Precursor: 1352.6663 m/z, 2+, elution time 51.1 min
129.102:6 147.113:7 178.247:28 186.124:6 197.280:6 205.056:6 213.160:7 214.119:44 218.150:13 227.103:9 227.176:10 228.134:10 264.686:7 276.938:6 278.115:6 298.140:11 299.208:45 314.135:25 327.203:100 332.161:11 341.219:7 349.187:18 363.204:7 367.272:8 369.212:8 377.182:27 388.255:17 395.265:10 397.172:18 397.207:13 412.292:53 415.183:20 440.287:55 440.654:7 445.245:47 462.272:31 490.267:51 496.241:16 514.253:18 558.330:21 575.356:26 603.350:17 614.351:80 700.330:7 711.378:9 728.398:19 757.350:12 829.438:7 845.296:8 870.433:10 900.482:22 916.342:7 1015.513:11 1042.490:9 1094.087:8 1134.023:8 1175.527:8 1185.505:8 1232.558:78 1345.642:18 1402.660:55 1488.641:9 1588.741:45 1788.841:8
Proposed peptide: GGVILYPTDTVWGIGC[+57.0215]DATNPEAVAK [0.99]
Precursor error: -1.2 ppm
Explained intensity: 67%
Backbone bonds with an ion: 17 of 25
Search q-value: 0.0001
Precursor neutral mass: 2703.318 Da
Stretches of unproven order: G1-V3, P7-V11, P21-E22, A23-V24
Peak identities: 147.11 = y1 | 218.15 = y2 | 388.26 = y4 | 614.35 = y6 | 728.40 = y7 | 829.44 = y8 | 900.48 = y9 | 1015.51 = y10 | 1175.53 = y11 | 1232.56 = y12 | 1345.64 = y13 | 1402.66 = y14 | 1588.74 = y15 | 214.12 = b3 | 327.20 = b4 | 440.29 = b5 | 603.35 = b6 | 129.10 = y1-H2O | 299.21 = y3-H2O | 1042.49 = y20-H2O^2+ | 186.12 = a3 | 412.29 = a5 | 575.36 = a6 | 213.16 = internal VI | 227.10 = internal PE | 227.18 = internal IL | 228.13 = internal GIG | 298.14 = internal PEA | 314.14 = internal PTD | 397.21 = internal PEAV | 415.18 = internal PTDT | 514.25 = internal PTDTV | 700.33 = internal PTDTVW

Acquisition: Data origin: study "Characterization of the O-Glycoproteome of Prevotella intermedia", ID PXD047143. Derived from Prevotella intermedia ATCC 25611 = DSM 20706. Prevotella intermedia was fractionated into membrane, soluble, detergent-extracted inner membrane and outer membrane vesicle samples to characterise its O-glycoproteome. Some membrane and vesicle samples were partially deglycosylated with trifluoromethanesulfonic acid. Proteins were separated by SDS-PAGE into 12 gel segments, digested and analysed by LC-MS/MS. Sample details: strain: ATCC 25611. Peptides were produced with trypsin as the protease. Data were collected on Orbitrap Fusion Lumos.